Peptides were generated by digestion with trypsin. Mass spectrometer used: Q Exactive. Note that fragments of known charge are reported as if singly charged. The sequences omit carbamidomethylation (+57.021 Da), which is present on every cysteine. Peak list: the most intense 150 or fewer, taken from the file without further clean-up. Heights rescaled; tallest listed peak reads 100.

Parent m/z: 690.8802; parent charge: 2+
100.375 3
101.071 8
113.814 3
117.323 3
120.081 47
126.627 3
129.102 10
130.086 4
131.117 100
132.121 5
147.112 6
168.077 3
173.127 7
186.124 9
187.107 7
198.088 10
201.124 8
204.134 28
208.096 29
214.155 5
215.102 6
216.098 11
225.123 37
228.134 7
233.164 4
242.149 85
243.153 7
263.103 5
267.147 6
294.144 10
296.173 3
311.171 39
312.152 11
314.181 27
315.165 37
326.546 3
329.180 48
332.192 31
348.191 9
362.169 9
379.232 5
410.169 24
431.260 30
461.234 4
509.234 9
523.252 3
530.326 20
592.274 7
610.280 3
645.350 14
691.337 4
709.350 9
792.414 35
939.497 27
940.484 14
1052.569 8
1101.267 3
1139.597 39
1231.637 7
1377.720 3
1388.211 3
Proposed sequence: LQSLFFDVVQGK
Confidence: 0.99
Modified residues: none
Theoretical neutral mass: 1379.7449 Da
Error: +0.7 ppm
Intensity explained: 76%
Observed mass: 1379.746 Da
Stretches of unproven order: L1-Q2
Fragment annotation:
| m/z | ion |
|---|---|
| 101.071 | Q immonium |
| 120.081 | F immonium |
| 129.102 | y_1-H2O+ |
| 130.086 | y_1-NH3+ |
| 147.112 | y_1+ |
| 173.127 | int. SL-CO |
| 186.124 | y_2-H2O+ |
| 187.107 | y_2-NH3+ |
| 198.088 | int. QS-H2O |
| 201.124 | int. SL |
| 204.134 | y_2+ |
| 214.155 | a_2+ |
| 215.102 | int. DV |
| 216.098 | int. QS |
| 225.123 | b_2-NH3+ |
| 228.134 | int. VQ |
| 242.149 | b_2+ |
| 243.153 | b_2+ M+1 |
| 263.103 | int. FD |
| 311.171 | b_3-H2O+ |
| 312.152 | b_3-NH3+ |
| 314.181 | y_6-H2O++ |
| 315.165 | y_3-NH3+ |
| 329.180 | b_3+ |
| 332.192 | y_3+ |
| 348.191 | int. SLF |
| 362.169 | int. FDV |
| 410.169 | int. FFD |
| 431.260 | y_4+ |
| 461.234 | y_8-H2O++ |
| 509.234 | int. FFDV |
| 523.252 | int. LFFD |
| 530.326 | y_5+ |
| 645.350 | y_6+ |
| 792.414 | y_7+ |
| 939.497 | y_8+ |
| 1052.569 | y_9+ |
| 1139.597 | y_10+ |